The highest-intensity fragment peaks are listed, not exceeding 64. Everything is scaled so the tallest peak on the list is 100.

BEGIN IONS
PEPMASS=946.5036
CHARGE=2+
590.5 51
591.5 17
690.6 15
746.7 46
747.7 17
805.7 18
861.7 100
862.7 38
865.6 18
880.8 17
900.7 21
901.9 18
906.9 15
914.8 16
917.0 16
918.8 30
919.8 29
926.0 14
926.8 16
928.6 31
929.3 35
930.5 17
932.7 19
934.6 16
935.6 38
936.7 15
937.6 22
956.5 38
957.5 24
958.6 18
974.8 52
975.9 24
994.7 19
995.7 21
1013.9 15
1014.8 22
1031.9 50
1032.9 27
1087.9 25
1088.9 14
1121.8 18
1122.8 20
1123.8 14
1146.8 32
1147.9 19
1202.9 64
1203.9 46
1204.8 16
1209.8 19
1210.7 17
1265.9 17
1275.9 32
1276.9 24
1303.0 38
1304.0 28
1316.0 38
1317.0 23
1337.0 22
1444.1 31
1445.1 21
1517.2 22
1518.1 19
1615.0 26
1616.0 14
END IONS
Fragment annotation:
mz,ion
590.5,y5
591.5,y5 iso1
690.6,b6
746.7,y7
747.7,y7 iso1
805.7,b7
861.7,y8
862.7,y8 iso1
900.7,b8-H2O
918.8,b8
937.6,precursor-H2O 2+
974.8,y9
975.9,y9 iso1
1013.9,b9-H2O
1014.8,b9-NH3
1031.9,b9
1032.9,b9 iso1
1087.9,y10
1088.9,y10 iso1
1146.8,b10
1147.9,b10 iso1
1202.9,y11
1303.0,b12
1304.0,b12 iso1
1316.0,y12
1317.0,y12 iso1
1444.1,y13
1445.1,y13 iso1
1517.2,b14
1518.1,b14 iso1
Putative IDs:
#1 VSYVQLDLLDGVDVQTK [confident, 99%]
PTMs: none
Monoisotopic mass: 1890.9939 Da
Precursor mass error: -0.6 ppm
Intensity explained: 56%
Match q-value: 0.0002
Observed mass: 1890.993 Da
Residues whose order the peaks leave open: V1-V4, G11-V12, D13-V14, Q15-K17

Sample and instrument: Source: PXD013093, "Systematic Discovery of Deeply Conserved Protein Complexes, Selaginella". The analysed material came from Selaginella moellendorffii. Sample details: run type: fraction series; material: green tissue; extract: native protein extract, size exclusion chromatography; fraction: SEC fraction 23. Peptides were produced with trypsin as the protease. The instrument used was Orbitrap Fusion Lumos. Fragment m/z values are accurate only to about 0.5.